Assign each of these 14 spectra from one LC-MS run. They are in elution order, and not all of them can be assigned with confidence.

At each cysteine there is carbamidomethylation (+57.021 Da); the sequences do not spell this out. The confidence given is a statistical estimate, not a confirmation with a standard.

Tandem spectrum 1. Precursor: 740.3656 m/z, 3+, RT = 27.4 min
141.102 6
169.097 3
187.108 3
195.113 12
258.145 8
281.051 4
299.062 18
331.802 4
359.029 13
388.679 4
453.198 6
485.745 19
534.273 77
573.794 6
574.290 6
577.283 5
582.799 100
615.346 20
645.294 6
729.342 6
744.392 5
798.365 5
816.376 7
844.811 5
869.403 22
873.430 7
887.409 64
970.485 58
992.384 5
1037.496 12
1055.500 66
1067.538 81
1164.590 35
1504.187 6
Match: KEENEVSAPAPPPEEPNKEK (99%)
Backbone bonds with an ion: 10 of 19 | Source protein: Myosin-binding protein C, slow-type (Mybpc1, Q6P6L5) | Species: Mus musculus
Matched peaks: 615.346: y5, 744.392: y6, 873.430: y7, 970.485: y8, 485.745: y8^2, 1067.538: y9, 534.273: y9^2, 1164.590: y10, 582.799: y10^2, 258.145: b2, 729.342: b6, 816.376: b7, 887.409: b8, 1055.500: b10, 573.794: y10-H2O^2, 574.290: y10-NH3^2, 798.365: b7-H2O, 869.403: b8-H2O, 1037.496: b10-H2O, 141.102: internal-AP-CO, 169.097: internal-AP, 187.108: internal-VS, 195.113: internal-PP, 453.198: internal-PPEE

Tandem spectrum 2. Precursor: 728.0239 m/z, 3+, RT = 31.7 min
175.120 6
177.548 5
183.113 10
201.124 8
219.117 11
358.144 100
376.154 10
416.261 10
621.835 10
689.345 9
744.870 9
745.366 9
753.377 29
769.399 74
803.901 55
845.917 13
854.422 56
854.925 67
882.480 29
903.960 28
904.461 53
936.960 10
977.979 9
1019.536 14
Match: EVM(+15.99)VTTQEQTHISHEQIR (99%)
Backbone bonds with an ion: 10 of 17 | Source protein: Titin (Ttn, A2ASS6) | Species: Mus musculus
Matched peaks: 175.120: y1, 416.261: y3, 769.399: y6, 882.480: y7, 1019.536: y8, 689.345: y11^2, 753.377: y12^2, 803.901: y13^2, 854.422: y14^2, 903.960: y15^2, 376.154: b3, 744.870: y12-NH3^2, 845.917: y14-NH3^2, 358.144: b3-H2O, 201.124: a2, 745.366: y12-NH3^2 iso1, 854.925: y14^2 iso1, 904.461: y15^2 iso1

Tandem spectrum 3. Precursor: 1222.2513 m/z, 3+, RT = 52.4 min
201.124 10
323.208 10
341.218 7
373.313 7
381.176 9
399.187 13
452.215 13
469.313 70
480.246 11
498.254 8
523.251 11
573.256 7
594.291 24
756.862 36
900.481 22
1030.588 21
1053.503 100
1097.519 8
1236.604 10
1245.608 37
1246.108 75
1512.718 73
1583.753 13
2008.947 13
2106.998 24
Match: EVSTVSESVQEPLSSPPQEAAPEEEQSQSEPPKK (60%)
Matched peaks: 469.313: y4, 900.481: y8, 1512.718: y13, 756.862: y13^2, 1583.753: y14, 2008.947: y18, 1053.503: y19^2, 1245.608: y23^2, 1236.604: y23-H2O^2, 399.187: b4-H2O, 498.254: b5-H2O, 201.124: a2, 323.208: internal-PPK, 452.215: internal-PPQE, 523.251: internal-PPQEA, 594.291: internal-PPQEAA, 1246.108: y23^2 iso1

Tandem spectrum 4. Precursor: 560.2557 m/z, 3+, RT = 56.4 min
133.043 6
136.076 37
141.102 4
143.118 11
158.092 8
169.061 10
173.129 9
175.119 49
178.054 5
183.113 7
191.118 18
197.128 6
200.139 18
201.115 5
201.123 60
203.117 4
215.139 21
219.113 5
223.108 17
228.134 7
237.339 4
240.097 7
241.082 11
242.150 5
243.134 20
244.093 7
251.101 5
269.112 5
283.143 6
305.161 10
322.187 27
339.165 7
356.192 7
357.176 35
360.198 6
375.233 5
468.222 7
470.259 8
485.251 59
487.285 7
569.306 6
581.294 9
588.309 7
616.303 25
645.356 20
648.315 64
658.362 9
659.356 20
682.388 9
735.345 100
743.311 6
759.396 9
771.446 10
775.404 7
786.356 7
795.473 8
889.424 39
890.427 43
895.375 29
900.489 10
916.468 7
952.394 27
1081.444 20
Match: IENLQEGCSYYFR (95%)
Backbone bonds with an ion: 11 of 12 | Source protein: Titin (Ttn, A2ASS6) | Species: Mus musculus
Matched peaks: 175.119: y1, 322.187: y2, 485.251: y3, 648.315: y4, 735.345: y5, 895.375: y6, 952.394: y7, 1081.444: y8, 243.134: b2, 357.176: b3, 470.259: b4, 158.092: y1-NH3, 305.161: y2-NH3, 468.222: y3-NH3, 339.165: b3-H2O, 581.294: b5-NH3, 215.139: a2, 200.139: internal-NL-CO, 223.108: internal-SY-CO, 228.134: internal-NL, 242.150: internal-LQ, 244.093: internal-EN, 251.101: internal-SY, 356.192: internal-NLQ, 133.043: imm C(cam), 136.076: imm Y

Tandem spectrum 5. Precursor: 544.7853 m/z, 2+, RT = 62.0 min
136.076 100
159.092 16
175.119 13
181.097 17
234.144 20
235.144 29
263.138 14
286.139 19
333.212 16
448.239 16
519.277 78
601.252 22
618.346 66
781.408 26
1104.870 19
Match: (-17.03)-QPVYVADVSK (99%)
Backbone bonds with an ion: 6 of 9 | Source protein: NADH dehydrogenase [ubiquinone] 1 alpha subcomplex subunit 9, mitochondrial (Ndufa9, Q9DC69) | Species: Mus musculus
Matched peaks: 234.144: y2, 333.212: y3, 448.239: y4, 519.277: y5, 618.346: y6, 781.408: y7, 181.097: a2, 235.144: internal-VY-CO, 263.138: internal-VY, 286.139: internal-VAD, 136.076: imm Y

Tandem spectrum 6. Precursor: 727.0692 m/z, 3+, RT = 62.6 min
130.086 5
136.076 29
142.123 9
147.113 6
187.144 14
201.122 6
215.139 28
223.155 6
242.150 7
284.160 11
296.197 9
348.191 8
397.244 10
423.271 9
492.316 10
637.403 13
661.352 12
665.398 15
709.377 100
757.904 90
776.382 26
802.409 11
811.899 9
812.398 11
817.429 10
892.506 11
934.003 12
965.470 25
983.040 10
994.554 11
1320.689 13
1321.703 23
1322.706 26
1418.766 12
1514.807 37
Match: LTVTLHPPPTETTLRPMFK (90%)
Backbone bonds with an ion: 6 of 18 | Source protein: Titin (Ttn, A2ASS6) | Species: Mus musculus
Matched peaks: 147.113: y1, 892.506: y7, 1320.689: y11, 709.377: y12^2, 1514.807: y13, 757.904: y13^2, 983.040: y17^2, 215.139: b2, 665.398: b6, 130.086: y1-NH3, 661.352: y5-NH3, 817.429: y14-H2O^2, 296.197: b3-H2O, 397.244: b4-H2O, 187.144: a2, 637.403: a6, 201.122: internal-TV

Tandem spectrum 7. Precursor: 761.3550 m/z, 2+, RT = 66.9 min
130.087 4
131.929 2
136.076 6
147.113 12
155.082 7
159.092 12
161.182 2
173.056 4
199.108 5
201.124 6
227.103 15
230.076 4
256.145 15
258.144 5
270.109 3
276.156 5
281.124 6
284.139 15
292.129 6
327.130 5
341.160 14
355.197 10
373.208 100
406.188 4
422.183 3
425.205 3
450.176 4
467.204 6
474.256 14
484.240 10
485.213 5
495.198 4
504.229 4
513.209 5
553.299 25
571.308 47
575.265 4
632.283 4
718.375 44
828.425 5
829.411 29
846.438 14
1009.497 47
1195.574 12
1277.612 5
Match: GDGPWYQFPTPEK (99%)
Backbone bonds with an ion: 11 of 12 | Source protein: NADH dehydrogenase [ubiquinone] 1 beta subcomplex subunit 5, mitochondrial (Ndufb5, Q9CQH3) | Species: Mus musculus
Matched peaks: 147.113: y1, 276.156: y2, 373.208: y3, 474.256: y4, 571.308: y5, 718.375: y6, 846.438: y7, 1009.497: y8, 1195.574: y9, 173.056: b2, 230.076: b3, 327.130: b4, 513.209: b5, 130.087: y1-NH3, 258.144: y2-H2O, 355.197: y3-H2O, 553.299: y5-H2O, 828.425: y7-H2O, 829.411: y7-NH3, 495.198: b5-H2O, 485.213: a5, 155.082: internal-GP, 199.108: internal-PT, 227.103: internal-PE, 256.145: internal-PW-CO, 270.109: internal-DGP, 284.139: internal-PW, 292.129: internal-YQ, 341.160: internal-GPW, 425.205: internal-PTPE, 575.265: internal-PWYQ, 136.076: imm Y, 159.092: imm W

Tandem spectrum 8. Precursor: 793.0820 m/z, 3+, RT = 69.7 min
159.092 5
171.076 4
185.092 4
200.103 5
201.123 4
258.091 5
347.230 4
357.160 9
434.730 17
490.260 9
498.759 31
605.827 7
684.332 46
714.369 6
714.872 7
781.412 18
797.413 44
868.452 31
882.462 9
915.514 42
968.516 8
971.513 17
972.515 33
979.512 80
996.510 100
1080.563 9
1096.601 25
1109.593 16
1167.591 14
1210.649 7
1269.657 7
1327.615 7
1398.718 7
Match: DIRPSDIAQITSTPTSSM(+15.99)LTVK (99%)
Backbone bonds with an ion: 11 of 21 | Source protein: Titin (Ttn, A2ASS6) | Species: Mus musculus
Matched peaks: 347.230: y3, 781.412: y7, 882.462: y8, 979.512: y9, 490.260: y9^2, 1080.563: y10, 1167.591: y11, 684.332: b6, 797.413: b7, 868.452: b8, 434.730: b8^2, 996.510: b9, 498.759: b9^2, 1109.593: b10, 1210.649: b11, 605.827: b11^2, 1398.718: b13, 915.514: y9-CH4SO, 201.123: a2, 968.516: a9, 185.092: internal-PS, 200.103: internal-AQ

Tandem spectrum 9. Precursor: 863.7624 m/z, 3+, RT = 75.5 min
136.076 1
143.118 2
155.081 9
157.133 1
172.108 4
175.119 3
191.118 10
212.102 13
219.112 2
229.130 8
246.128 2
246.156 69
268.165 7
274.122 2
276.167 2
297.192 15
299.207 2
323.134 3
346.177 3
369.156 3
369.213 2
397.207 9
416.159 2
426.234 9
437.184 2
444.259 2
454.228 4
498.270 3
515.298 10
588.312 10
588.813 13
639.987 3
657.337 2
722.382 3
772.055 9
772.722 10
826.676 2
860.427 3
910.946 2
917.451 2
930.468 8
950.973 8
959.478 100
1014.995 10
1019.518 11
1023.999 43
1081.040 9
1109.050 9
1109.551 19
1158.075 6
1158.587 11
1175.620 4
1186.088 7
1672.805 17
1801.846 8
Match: AFGPGLEPTGCIVDRPAEFTIDAR (90%)
Backbone bonds with an ion: 12 of 23 | Source protein: Filamin-C (Flnc, Q8VHX6) | Species: Mus musculus
Matched peaks: 175.119: y1, 246.156: y2, 722.382: y6, 1019.518: y9, 1175.620: y10, 588.312: y10^2, 860.427: y15^2, 910.946: y16^2, 959.478: y17^2, 1023.999: y18^2, 1109.050: y20^2, 772.055: y21^3, 1186.088: y22^2, 219.112: b2, 229.130: y2-NH3, 1158.587: y10-NH3, 950.973: y17-NH3^2, 1014.995: y18-H2O^2, 191.118: a2, 155.081: internal-GP, 212.102: internal-GPG, 246.128: internal-CI-CO, 268.165: internal-PGL, 274.122: internal-CI, 397.207: internal-PGLE, 416.159: internal-PTGC, 588.813: y10^2 iso1, 1109.551: y20^2 iso1

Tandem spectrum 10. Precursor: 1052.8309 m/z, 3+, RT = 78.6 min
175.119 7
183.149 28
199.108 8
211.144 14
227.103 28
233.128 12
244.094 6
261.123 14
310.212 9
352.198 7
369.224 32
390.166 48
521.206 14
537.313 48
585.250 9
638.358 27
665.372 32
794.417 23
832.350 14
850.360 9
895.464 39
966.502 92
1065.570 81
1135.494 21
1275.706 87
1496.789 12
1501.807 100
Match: VSAENEYGVGEPYEMPEPIVATEQPAPPR (90%)
Backbone bonds with an ion: 12 of 28 | Source protein: Titin (Ttn, A2ASS6) | Species: Mus musculus
Matched peaks: 175.119: y1, 369.224: y3, 537.313: y5, 665.372: y6, 794.417: y7, 895.464: y8, 966.502: y9, 1065.570: y10, 1275.706: y12, 638.358: y12^2, 1501.807: y14, 850.360: b8, 1135.494: b11, 352.198: y3-NH3, 832.350: b8-H2O, 183.149: internal-PI-CO, 199.108: internal-EP-CO, 211.144: internal-PI, 227.103: internal-EP, 233.128: internal-PY-CO, 244.094: internal-EN, 261.123: internal-PY, 310.212: internal-PIV, 390.166: internal-EPY, 521.206: internal-PYEM

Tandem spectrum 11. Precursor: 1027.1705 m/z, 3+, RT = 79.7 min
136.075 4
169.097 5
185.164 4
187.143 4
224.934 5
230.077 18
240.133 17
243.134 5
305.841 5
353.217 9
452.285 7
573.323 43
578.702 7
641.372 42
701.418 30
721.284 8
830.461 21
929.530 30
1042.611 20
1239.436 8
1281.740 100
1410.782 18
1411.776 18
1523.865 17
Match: NDAGM(+15.99)QECYATLSVLEPAAIVEKPESIK (90%)
Backbone bonds with an ion: 9 of 27 | Source protein: Titin (Ttn, A2ASS6) | Species: Mus musculus
Matched peaks: 573.323: y5, 701.418: y6, 830.461: y7, 929.530: y8, 1042.611: y9, 1281.740: y12, 641.372: y12^2, 1410.782: y13, 1523.865: y14, 230.077: b2, 1239.436: b11-H2O, 169.097: internal-PA, 240.133: internal-PAA, 243.134: internal-LE, 353.217: internal-PAAI, 452.285: internal-PAAIV, 136.075: imm Y, 1411.776: y13 iso1

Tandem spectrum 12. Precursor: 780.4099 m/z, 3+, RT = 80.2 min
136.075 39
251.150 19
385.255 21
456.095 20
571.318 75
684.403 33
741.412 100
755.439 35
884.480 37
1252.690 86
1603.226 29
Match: LHVSLMENYPGTLEALGEPIR (90%)
Backbone bonds with an ion: 7 of 20 | Source protein: Obscurin (Obscn, A2AAJ9) | Species: Mus musculus
Matched peaks: 385.255: y3, 571.318: y5, 684.403: y6, 755.439: y7, 884.480: y8, 1252.690: y12, 251.150: b2, 136.075: imm Y

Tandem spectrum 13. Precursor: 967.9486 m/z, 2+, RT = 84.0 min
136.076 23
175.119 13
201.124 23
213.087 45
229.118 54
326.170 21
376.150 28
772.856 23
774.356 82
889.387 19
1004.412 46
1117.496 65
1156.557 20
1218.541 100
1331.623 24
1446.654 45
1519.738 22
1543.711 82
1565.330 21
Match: VEYPDLTIDDSYWYR (99%)
Backbone bonds with an ion: 10 of 14 | Source protein: Laminin subunit alpha-2 (Lama2, Q60675) | Species: Mus musculus
Matched peaks: 175.119: y1, 774.356: y5, 889.387: y6, 1004.412: y7, 1117.496: y8, 1218.541: y9, 1331.623: y10, 1446.654: y11, 1543.711: y12, 229.118: b2, 201.124: a2, 213.087: internal-PD, 326.170: internal-PDL, 376.150: internal-YPD, 136.076: imm Y

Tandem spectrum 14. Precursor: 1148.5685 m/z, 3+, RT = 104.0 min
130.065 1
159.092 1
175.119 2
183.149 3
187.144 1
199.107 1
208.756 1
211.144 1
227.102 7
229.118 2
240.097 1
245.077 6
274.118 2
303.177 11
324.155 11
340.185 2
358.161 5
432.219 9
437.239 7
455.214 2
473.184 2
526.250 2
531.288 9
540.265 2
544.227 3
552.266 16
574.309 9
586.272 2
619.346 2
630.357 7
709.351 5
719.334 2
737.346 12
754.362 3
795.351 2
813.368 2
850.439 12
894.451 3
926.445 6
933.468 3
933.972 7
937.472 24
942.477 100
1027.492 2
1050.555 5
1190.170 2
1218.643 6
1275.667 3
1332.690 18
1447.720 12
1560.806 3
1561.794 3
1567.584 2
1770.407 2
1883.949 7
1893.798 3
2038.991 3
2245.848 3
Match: IDEIDATSVTISWEPPELDGGAPLSGYVVEQR (99%)
Backbone bonds with an ion: 18 of 31 | Source protein: Titin (Ttn, A2ASS6) | Species: Mus musculus
Matched peaks: 175.119: y1, 303.177: y2, 432.219: y3, 531.288: y4, 630.357: y5, 850.439: y7, 937.472: y8, 1050.555: y9, 574.309: y10^2, 1218.643: y11, 1275.667: y12, 1332.690: y13, 1447.720: y14, 1560.806: y15, 1883.949: y18, 942.477: y18^2, 229.118: b2, 358.161: b3, 586.272: b5, 933.468: y18-H2O^2, 933.972: y18-NH3^2, 926.445: b9-H2O, 1027.492: b10-H2O, 183.149: internal-PL-CO, 199.107: internal-EP-CO, 211.144: internal-PL, 227.102: internal-EP, 245.077: internal-DE, 274.118: internal-SW, 324.155: internal-EPP, 340.185: internal-PEL, 437.239: internal-PPEL, 455.214: internal-PELD, 552.266: internal-PPELD, 159.092: imm W

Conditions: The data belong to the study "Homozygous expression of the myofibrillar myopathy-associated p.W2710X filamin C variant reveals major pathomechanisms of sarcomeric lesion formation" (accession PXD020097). The sample was taken from Mus musculus. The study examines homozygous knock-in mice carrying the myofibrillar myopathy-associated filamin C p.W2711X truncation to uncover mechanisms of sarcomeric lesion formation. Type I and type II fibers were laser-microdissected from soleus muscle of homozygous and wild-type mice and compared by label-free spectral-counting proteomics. Sample details: material: soleus muscle fiber sarcoplasm, laser-microdissected; extract: tryptic digest. Cleaved with trypsin. Measurements were performed with Q Exactive as the instrument.